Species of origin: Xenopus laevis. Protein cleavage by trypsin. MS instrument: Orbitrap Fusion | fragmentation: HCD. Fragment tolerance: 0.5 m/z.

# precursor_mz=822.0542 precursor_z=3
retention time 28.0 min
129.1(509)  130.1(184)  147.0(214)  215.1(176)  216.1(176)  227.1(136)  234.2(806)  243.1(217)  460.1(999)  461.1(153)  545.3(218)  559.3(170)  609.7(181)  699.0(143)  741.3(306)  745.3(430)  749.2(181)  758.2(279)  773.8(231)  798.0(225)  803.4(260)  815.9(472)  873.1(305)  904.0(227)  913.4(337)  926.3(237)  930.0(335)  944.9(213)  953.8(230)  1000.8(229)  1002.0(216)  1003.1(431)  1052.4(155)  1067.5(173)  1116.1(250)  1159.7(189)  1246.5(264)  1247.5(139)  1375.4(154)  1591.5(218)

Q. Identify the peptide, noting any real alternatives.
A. LESVNRDVSMDESEKGEVPESK
Conf.: 0.99

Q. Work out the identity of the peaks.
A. 129.1 (y1-H2O); 147.0 (y1); 215.1 (a2 or b4++); 216.1 (y2-H2O); 234.2 (y2); 243.1 (b2); 460.1 (y4); 461.1 (y4 M+1); 559.3 (y5); 609.7 (y11++); 741.3 (y20+++); 745.3 (y7); 815.9 (precursor-H2O+++); 873.1 (y8); 913.4 (b8); 944.9 (b17-NH3++ or b17-H2O++); 953.8 (b17++); 1003.1 (b18++); 1116.1 (b20++); 1159.7 (b21++); 1246.5 (b11); 1247.5 (b11 M+1); 1375.4 (b12); 1591.5 (b14)

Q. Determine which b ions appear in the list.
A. b2, b8, b11, b12, b14, b17, b18, b20 and b21.